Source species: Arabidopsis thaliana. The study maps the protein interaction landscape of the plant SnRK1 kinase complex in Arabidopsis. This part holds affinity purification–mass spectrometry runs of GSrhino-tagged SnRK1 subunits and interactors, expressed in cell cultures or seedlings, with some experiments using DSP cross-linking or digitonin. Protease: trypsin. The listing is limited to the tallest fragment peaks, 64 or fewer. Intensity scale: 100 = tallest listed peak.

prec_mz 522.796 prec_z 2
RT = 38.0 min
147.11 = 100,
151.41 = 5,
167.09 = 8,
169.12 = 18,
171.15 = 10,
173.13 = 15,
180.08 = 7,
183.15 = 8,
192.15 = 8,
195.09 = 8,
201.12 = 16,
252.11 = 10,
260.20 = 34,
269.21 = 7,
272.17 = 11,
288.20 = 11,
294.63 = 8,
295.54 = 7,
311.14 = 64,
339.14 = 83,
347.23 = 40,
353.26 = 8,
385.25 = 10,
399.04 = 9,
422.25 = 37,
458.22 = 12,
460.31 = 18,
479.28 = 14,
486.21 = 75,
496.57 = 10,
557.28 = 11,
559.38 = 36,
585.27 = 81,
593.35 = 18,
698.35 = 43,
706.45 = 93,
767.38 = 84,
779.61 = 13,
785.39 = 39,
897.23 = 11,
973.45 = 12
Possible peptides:
  SGGHFVISIK - firm, 99%
Monoisotopic mass: 1043.5764 Da
Bond coverage: 8 of 9
Observed mass: 1043.577 Da
Order not fixed by the main ion series: none
Fragment assignments:
ion	m/z
y1	147.11
y2	260.20
y3	347.23
y4	460.31
y5	559.38
y6	706.45
y7++	422.25
y9++	479.28
b4	339.14
b5	486.21
b6	585.27
b7	698.35
b8	785.39
b8-H2O	767.38
a4	311.14
a6	557.28
internal GH-CO	167.09
internal IS-CO	173.13
internal GH	195.09
internal IS	201.12